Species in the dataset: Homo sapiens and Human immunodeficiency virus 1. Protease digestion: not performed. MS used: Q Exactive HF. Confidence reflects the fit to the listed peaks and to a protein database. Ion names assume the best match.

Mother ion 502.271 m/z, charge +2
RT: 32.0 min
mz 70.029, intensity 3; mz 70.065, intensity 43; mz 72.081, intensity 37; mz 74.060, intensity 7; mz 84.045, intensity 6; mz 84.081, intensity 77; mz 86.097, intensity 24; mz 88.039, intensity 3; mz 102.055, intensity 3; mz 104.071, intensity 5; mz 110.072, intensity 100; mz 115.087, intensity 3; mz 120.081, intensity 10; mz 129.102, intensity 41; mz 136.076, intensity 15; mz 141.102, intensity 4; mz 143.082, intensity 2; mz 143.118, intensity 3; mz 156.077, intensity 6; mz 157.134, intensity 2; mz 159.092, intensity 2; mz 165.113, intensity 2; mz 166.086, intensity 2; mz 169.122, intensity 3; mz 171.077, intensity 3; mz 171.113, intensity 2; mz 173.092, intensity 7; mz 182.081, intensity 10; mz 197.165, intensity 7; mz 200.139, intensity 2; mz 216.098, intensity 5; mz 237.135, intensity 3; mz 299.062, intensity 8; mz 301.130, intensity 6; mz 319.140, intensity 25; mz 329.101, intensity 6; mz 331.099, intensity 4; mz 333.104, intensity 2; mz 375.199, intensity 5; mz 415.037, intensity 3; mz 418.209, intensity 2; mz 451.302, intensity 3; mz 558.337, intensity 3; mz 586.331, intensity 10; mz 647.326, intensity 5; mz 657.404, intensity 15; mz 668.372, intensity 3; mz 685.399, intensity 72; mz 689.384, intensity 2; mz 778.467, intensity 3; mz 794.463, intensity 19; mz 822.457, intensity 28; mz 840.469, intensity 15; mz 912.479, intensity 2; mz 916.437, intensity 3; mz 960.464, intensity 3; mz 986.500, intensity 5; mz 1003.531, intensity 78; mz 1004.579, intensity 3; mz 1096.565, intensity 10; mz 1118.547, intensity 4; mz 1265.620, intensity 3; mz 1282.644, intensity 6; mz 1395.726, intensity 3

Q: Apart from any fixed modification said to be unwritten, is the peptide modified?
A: No modifications to list.

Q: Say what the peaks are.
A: 110.072 (imm H), 1003.531 (precursor+), 685.399 (b6+), 72.081 (imm V), 822.457 (b7+), 319.140 (y2+), 86.097 (imm L/I), 794.463 (a7+), 136.076 (imm Y), 657.404 (a6+), 182.081 (y1+), 586.331 (b5+), 74.060 (imm T), 301.130 (y2-H2O+), 216.098 (b2+), 558.337 (a5+), 668.372 (b6-NH3+), 237.135 (internal VH), 418.209 (y3+)

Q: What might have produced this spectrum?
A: {"NTRTIVHY": 0.99}